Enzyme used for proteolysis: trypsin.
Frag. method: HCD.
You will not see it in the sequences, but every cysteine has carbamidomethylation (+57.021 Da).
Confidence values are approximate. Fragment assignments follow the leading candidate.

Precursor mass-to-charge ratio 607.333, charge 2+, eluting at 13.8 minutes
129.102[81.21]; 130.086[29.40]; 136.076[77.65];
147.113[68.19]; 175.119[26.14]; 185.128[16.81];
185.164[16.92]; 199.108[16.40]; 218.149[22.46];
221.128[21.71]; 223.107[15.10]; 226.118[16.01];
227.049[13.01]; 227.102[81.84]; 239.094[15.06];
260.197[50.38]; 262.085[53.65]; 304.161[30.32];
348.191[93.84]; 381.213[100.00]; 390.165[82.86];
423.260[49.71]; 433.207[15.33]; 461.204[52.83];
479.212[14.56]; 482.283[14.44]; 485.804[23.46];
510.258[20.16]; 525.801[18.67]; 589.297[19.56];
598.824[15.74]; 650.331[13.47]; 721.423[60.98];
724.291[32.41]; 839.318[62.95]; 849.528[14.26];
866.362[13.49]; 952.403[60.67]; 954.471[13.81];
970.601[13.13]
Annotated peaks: y1-H2O+ (129.102), immonium Y (136.076), y1+ (147.113), y6+ (721.423), y2+ (260.197), y1-NH3+ (130.086), y9++ (525.801), parent-NH3++ (598.824), a2+ (223.107), y8++ (482.283), y7+ (849.528), b8+ (954.471)
Putative IDs:
1. YSNKGYIQIK: 99%
PTMs: none; Formula: C56H88N14O16; Matched intensity: 32%; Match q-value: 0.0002; Measured neutral mass: 1212.651 Da; Stretches of unproven order: G5-Q8